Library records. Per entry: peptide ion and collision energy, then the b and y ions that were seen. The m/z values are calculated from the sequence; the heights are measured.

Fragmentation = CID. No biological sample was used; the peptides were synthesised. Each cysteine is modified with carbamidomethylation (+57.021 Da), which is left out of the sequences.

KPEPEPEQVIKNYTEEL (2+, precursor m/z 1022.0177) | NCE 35
355.1976 113 b3
390.1871 32 y3
452.2504 48 b4
468.2271 48 b8²⁺
491.2348 64 y4
505.2637 16 y8²⁺
517.7613 32 b9²⁺
574.3033 32 b10²⁺
581.2930 145 b5
638.3508 48 b11²⁺
654.2981 16 y5
678.3457 48 b6
683.3484 32 y11²⁺
695.3723 113 b12²⁺
731.8748 48 y12²⁺
768.3410 97 y6
776.9039 306 b13²⁺
796.3961 32 y13²⁺
807.3883 145 b7
827.4278 193 b14²⁺
844.9225 97 y14²⁺
891.9491 935 b15²⁺
896.4360 306 y7
909.4438 612 y15²⁺
935.4469 161 b8
956.4703 660 b16²⁺
957.9702 999 y16²⁺
1009.5201 97 y8
1034.5153 161 b9
1108.5885 48 y9
1147.5994 500 b10
1236.6471 32 y10
1275.6943 274 b11
1389.7373 97 b12
1462.7424 193 y12
1552.8005 48 b13
1688.8378 210 y14
1817.8804 48 y15

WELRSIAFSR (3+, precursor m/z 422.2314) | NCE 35
205.1133 31 y3²⁺
240.6319 61 y4²⁺
262.1510 92 y2
316.1292 184 b2
336.6768 92 b5²⁺
393.2189 200 b6²⁺
409.2194 353 y3
418.7405 15 y7²⁺
475.2825 999 y8²⁺
480.2565 707 y4
539.8038 815 y9²⁺
545.7877 15 b9²⁺
585.3143 15 b4
593.3406 77 y5
672.3464 15 b5
680.3726 15 y6
785.4304 31 b6

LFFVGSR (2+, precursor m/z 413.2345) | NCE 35
261.1598 450 b2
262.1510 80 y2
283.1583 30 y5²⁺
319.1725 190 y3
356.6925 10 y6²⁺
418.2408 70 y4
507.2966 90 b4
564.3181 10 b5
565.3093 999 y5
712.3777 30 y6

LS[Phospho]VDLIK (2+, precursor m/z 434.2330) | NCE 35
147.1128 310 y1
260.1969 230 y2
281.0897 420 b2
294.1918 20 y5²⁺
373.2809 430 y3
377.6909 270 y6²⁺
380.1581 30 b3
488.3079 410 y4
495.1851 240 b4
587.3763 999 y5
608.2691 340 b5
721.3532 150 b6
754.3746 879 y6

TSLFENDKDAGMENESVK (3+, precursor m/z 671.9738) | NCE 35
246.1812 10 y2
302.1711 30 b3
333.2133 20 y3
418.6945 50 y7²⁺
447.2053 40 y8²⁺
449.2395 30 b4
462.2558 20 y4
468.2271 10 b8²⁺
482.7238 30 y9²⁺
525.7405 60 b9²⁺
540.2373 20 y10²⁺
561.2591 90 b10²⁺
576.2988 100 y5
578.2820 40 b5
589.7698 40 b11²⁺
604.2848 40 y11²⁺
655.2901 120 b12²⁺
692.3250 10 b6
705.3414 250 y6
718.8198 180 y13²⁺
719.8114 90 b13²⁺
776.8328 20 b14²⁺
783.3411 300 y14²⁺
807.3519 20 b7
836.3818 90 y7
841.3541 50 b15²⁺
856.8752 999 y15²⁺
884.8702 30 b16²⁺
893.4033 210 y8
913.4173 779 y16²⁺
934.4044 60 b17²⁺
935.4469 20 b8
956.9333 90 y17²⁺
964.4404 30 y9
1050.4739 30 b9
1079.4674 20 y10
1121.5110 40 b10
1178.5323 40 b11

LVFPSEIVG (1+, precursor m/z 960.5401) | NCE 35
601.3192 470 y6
673.3555 260 b6
748.3876 460 y7
786.4396 879 b7
885.5081 999 b8

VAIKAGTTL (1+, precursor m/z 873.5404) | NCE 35
284.1969 70 b3
412.2918 260 b4
462.2558 30 y5
483.3289 460 b5
540.3504 250 b6
590.3508 679 y6
641.3981 699 b7
703.4349 440 y7
742.4457 999 b8
774.4720 40 y8

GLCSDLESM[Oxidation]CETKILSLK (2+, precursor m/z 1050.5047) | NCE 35
347.2289 300 y3
460.3130 400 y4
533.2025 100 b5
573.3970 300 y5
646.2865 200 b6
701.4920 200 y6
775.3291 400 b7
784.4071 599 y13²⁺
802.5397 300 y7
862.3611 100 b8
885.4366 400 y15²⁺
931.5823 200 y8
965.4520 599 y16²⁺
977.4520 200 b17²⁺
1009.3965 899 b9
1091.6129 300 y9
1238.6483 200 y10
1298.4697 100 b11
1325.6803 999 y11
1454.7229 400 y12
1527.6124 100 b13
1567.8070 200 y13
1640.6964 400 b14
1753.7805 400 b15
1840.8125 200 b16

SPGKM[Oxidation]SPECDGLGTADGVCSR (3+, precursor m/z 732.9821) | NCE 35
262.1510 20 y2
370.2085 30 b4
382.6714 10 y7²⁺
422.1816 210 y3
433.1953 20 y8²⁺
461.7060 40 y9²⁺
495.7046 40 b9²⁺
517.2439 70 b5
518.2480 40 y10²⁺
521.2501 80 y4
546.7587 50 y11²⁺
553.2181 320 b10²⁺
578.2715 400 y5
581.7288 100 b11²⁺
604.2759 150 b6
638.2708 719 b12²⁺
666.7816 130 b13²⁺
684.2875 50 y13²⁺
693.2985 579 y6
701.3287 140 b7
717.3054 190 b14²⁺
748.8088 10 y14²⁺
752.8240 180 b15²⁺
764.3356 450 y7
797.3352 140 y15²⁺
810.3375 410 b16²⁺
830.3713 120 b8
838.8481 50 b17²⁺
840.8513 30 y16²⁺
865.3832 320 y8
888.3824 90 b18²⁺
914.3690 40 y17²⁺
922.4047 999 y9
968.3977 40 b19²⁺
978.4164 30 y18²⁺
990.4019 50 b9
1006.9272 70 y19²⁺
1011.9137 30 b20²⁺
1035.4888 50 y10
1092.5103 110 y11
1105.4288 70 b10
1162.4503 60 b11
1207.5372 30 y12
1275.5344 80 b12
1332.5559 10 b13

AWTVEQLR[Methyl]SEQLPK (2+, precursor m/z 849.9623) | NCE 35
244.1656 80 y2
258.1237 40 b2
357.2496 80 y3
359.1714 110 b3
436.2534 20 y7²⁺
458.2398 40 b4
485.3082 70 y4
492.7955 20 y8²⁺
543.2905 30 b9²⁺
556.8248 20 y9²⁺
587.2824 40 b5
607.8118 60 b10²⁺
614.3508 30 y5
621.3461 60 y10²⁺
670.8802 50 y11²⁺
671.8411 30 b11²⁺
701.3828 100 y6
715.3409 50 b6
721.4041 170 y12²⁺
728.3832 60 b12²⁺
776.9095 60 b13²⁺
814.4437 120 y13²⁺
828.4250 230 b7
871.4996 90 y7
984.5837 90 y8
998.5418 170 b8
1085.5739 90 b9
1112.6422 90 y9
1214.6165 230 b10
1241.6848 80 y10
1340.7533 30 y11
1342.6750 120 b11
1441.8009 30 y12
1455.7590 999 b12

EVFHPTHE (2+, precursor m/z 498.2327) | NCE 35
148.0604 30 y1
229.1183 100 b2
257.1264 50 b4²⁺
285.1194 210 y2
310.6430 110 y5²⁺
376.1867 30 b3
384.1772 480 y6²⁺
386.1670 80 y3
424.7061 340 b7²⁺
433.7114 260 y7²⁺
483.2198 999 y4
513.2456 200 b4
620.2787 190 y5
711.3461 30 b6
767.3471 260 y6
848.4050 60 b7

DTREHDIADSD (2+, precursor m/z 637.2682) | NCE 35
221.0768 30 y2
320.1459 20 b5²⁺
336.1038 30 y3
373.1830 20 b3
377.6594 120 b6²⁺
407.1409 20 y4
434.2014 160 b7²⁺
469.7200 340 b8²⁺
502.2256 80 b4
520.2249 80 y5
527.2334 999 b9²⁺
529.2309 30 y9²⁺
570.7495 529 b10²⁺
579.7547 470 y10²⁺
754.3115 200 b6
772.3108 30 y7
867.3955 280 b7
901.3534 10 y8
938.4326 140 b8
1053.4596 40 b9

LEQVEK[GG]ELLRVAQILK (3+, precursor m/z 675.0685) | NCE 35
243.1339 34 b2
260.1969 68 y2
371.1925 34 b3
373.2809 51 y3
414.2767 34 y7²⁺
470.2609 34 b4
470.8188 51 y8²⁺
485.7456 203 b7²⁺
501.3395 68 y4
527.3608 136 y9²⁺
542.2877 17 b8²⁺
572.3766 68 y5
591.8821 186 y10²⁺
598.8297 51 b9²⁺
599.3035 68 b5
712.9510 102 y11²⁺
726.4145 68 b11²⁺
761.9330 237 b12²⁺
777.4723 34 y12²⁺
825.9623 999 b13²⁺
827.0065 136 y13²⁺
827.5461 254 y7
841.4414 102 b6
882.5043 339 b14²⁺
891.0358 356 y14²⁺
939.0464 237 b15²⁺
940.6302 119 y8
955.5571 271 y15²⁺
970.4840 68 b7
1083.5681 17 b8
1182.7568 17 y10
1522.8588 34 b12